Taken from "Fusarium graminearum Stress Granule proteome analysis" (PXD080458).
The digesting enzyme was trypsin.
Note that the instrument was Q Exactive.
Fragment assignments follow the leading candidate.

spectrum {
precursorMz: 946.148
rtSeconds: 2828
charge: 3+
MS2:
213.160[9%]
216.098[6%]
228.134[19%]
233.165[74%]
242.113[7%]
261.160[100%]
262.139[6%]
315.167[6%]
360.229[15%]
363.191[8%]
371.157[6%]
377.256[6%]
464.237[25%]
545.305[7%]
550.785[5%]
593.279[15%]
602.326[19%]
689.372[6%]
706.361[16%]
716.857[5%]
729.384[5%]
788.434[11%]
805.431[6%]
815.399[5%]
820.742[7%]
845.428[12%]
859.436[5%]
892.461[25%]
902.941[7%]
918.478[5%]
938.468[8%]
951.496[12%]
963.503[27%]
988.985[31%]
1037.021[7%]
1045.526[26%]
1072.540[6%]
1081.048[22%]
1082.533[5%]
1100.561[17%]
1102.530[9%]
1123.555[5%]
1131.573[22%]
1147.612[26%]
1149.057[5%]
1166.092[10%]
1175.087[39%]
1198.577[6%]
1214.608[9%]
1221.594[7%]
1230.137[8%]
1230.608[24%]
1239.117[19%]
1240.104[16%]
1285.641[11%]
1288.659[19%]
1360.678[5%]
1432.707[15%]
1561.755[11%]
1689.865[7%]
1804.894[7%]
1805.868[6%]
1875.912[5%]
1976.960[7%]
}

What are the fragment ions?
y2 at 262.139 | y3 at 363.191 | y4 at 464.237 | y5 at 593.279 | y6 at 706.361 | y7 at 805.431 | y8 at 892.461 | y9 at 963.503 | y10 at 1100.561 | y10 2+ at 550.785 | y11 at 1214.608 | y12 at 1285.641 | y13 at 1432.707 | y13 2+ at 716.857 | y14 at 1561.755 | y15 at 1689.865 | y15 2+ at 845.428 | y16 at 1804.894 | y16 2+ at 902.941 | y17 at 1875.912 | y17 2+ at 938.468 | y18 at 1976.960 | y18 2+ at 988.985 | y19 2+ at 1045.526 | y20 2+ at 1081.048 | y21 2+ at 1131.573 | y22 2+ at 1175.087 | y23 2+ at 1239.117 | y24 2+ at 1288.659 | y24 3+ at 859.436 | b2 at 261.160 | b3 at 360.229 | b11 at 1147.612 | y19-NH3 2+ at 1037.021 | y20-NH3 2+ at 1072.540 | y22-H2O 2+ at 1166.092 | y23-NH3 2+ at 1230.608 | a2 at 233.165 | int. LV at 213.160 | int. QS at 216.098 | int. VQ at 228.134 | int. VQS at 315.167

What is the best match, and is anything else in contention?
{"FLVQSTAITADKEFANHASVLETTDK": "very strong, 99%"}